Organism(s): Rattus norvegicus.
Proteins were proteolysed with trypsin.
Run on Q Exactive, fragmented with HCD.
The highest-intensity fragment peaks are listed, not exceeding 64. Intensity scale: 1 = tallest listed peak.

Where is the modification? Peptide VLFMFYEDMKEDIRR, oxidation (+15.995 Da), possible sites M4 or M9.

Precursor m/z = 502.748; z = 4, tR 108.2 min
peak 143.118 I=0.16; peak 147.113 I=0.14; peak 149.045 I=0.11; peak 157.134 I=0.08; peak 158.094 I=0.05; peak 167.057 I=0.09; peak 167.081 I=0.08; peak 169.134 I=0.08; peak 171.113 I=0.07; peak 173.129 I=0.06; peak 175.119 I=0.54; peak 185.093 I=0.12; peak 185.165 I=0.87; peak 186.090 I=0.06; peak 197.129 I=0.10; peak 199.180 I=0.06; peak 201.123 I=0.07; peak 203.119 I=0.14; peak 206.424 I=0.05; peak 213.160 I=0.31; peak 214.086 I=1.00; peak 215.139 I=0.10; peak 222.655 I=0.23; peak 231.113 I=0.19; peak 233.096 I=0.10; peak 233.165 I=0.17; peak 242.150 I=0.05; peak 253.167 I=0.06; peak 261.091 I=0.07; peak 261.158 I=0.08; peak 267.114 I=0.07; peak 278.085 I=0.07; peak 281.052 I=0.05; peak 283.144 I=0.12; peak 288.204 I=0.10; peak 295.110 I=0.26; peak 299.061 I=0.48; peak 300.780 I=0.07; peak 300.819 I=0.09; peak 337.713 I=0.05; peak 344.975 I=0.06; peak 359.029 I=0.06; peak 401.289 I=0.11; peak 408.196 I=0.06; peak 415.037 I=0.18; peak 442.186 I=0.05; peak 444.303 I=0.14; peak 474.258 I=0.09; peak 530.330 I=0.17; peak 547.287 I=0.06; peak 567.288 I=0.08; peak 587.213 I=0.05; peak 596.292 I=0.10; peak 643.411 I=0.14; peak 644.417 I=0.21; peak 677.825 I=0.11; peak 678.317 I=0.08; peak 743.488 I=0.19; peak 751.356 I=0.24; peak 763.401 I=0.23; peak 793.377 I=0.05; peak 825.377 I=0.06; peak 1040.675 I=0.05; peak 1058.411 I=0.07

Looking at y9 2+ at 596.292, y10 2+ at 677.825 and y11 2+ at 751.356, the match is with M4, not with M9. Localized to M4: VLFM[+15.9949]FYEDMKEDIRR.

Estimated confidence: 0.99
Annotation: y1-NH3 158.09, y1 175.12, a2 185.17, b2 213.16, y3 2+ 222.66, int LFM[+15.9949] 408.20, y3 444.30, y7 2+ 474.26, int M[+15.9949]FYE 587.21, y9 2+ 596.29, y10 2+ 677.83, y11 2+ 751.36